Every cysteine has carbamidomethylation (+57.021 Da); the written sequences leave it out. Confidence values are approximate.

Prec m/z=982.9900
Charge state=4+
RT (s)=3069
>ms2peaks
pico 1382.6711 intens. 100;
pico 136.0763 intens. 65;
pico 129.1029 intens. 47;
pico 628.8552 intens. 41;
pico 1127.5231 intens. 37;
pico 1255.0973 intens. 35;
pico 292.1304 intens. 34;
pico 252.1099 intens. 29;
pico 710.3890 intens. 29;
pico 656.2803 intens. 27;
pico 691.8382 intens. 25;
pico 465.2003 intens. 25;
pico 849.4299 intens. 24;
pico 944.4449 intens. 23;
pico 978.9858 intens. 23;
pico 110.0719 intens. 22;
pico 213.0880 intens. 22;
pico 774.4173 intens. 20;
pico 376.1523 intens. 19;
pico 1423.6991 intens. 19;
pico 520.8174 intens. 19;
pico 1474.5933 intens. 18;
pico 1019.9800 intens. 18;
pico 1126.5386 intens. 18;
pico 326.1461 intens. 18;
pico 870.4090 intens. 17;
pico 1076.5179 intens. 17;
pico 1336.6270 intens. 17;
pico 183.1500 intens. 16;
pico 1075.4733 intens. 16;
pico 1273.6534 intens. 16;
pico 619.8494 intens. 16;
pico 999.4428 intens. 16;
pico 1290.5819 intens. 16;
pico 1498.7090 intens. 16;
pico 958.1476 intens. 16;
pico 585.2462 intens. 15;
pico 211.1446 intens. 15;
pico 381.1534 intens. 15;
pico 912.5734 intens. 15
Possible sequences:
1. (+42.01)-KYQKPIIQSEYGAETIAGFHQDPPLMFTEEYQK [0.55]
Annotated peaks:
944.4449  y7
1075.4733  y8
1382.6711  y11
691.8382  y11++
1126.5386  y19++
1255.0973  y22++
1336.6270  y23++
129.1029  y1-H2O
292.1304  int(YGA)
381.1534  int(HQD)
110.0719  immonium H
136.0763  immonium Y

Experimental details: The biological source of the sample is Homo sapiens. enzyme=trypsin. Fragmentation | HCD.